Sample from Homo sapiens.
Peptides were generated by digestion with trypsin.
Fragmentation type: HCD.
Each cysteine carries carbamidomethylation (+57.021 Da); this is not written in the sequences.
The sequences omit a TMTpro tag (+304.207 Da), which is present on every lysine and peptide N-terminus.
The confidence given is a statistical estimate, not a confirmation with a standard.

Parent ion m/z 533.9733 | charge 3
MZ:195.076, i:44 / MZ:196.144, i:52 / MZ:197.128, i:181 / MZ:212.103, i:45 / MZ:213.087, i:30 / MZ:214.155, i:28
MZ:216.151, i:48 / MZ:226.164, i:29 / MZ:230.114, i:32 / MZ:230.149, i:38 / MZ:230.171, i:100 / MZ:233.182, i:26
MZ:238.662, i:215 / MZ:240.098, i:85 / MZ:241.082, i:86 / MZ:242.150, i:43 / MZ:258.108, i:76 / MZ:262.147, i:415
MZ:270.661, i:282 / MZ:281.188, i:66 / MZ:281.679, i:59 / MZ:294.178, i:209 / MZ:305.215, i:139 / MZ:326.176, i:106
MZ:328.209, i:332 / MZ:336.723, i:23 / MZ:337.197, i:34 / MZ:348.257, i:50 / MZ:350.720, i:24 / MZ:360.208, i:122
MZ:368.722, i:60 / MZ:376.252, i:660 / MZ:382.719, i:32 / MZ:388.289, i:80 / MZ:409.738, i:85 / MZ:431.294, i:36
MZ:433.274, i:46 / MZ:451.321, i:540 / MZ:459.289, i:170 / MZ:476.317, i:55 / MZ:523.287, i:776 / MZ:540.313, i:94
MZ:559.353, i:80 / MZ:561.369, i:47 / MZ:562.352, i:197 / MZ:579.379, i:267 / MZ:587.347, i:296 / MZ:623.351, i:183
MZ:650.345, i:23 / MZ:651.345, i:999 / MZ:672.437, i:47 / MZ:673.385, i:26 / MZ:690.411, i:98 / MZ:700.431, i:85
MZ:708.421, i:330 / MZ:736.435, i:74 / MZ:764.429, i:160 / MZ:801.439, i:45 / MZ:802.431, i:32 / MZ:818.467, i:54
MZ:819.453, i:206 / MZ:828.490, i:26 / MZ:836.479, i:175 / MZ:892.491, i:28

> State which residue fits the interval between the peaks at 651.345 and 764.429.
The distance between the peaks is 113.084, which fits the residue mass of leucine or isoleucine (L/I), 113.084.

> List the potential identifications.
- AM[Oxidation]QIQEQK [99%]

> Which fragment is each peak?
451.321 is y1, 226.164 is y1²⁺, 579.379 is y2, 708.421 is y3, 836.479 is y4, 376.252 is b1, 523.287 is b2, 651.345 is b3, 764.429 is b4, 892.491 is b5, 561.369 is y2-H2O, 562.352 is y2-NH3, 281.679 is y2-NH3²⁺, 690.411 is y3-H2O, 818.467 is y4-H2O, 819.453 is y4-NH3, 409.738 is y4-H2O²⁺, 459.289 is b2-CH4SO, 587.347 is b3-CH4SO, 700.431 is b4-CH4SO, 828.490 is b5-CH4SO, 348.257 is a1, 623.351 is a3, 736.435 is a4, 214.155 is QI-CO internal, 230.114 is QE-CO internal, 240.098 is QE-H2O internal, 242.150 is QI internal, 258.108 is QE internal, 305.215 is cleaved tag

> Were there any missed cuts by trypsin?
It has none.

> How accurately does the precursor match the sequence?
Calculated m/z: 533.9722; error: +2.1 ppm.

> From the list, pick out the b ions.
b1, b2, b3, b4 and b5.

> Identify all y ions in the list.
y1, y2, y3 and y4.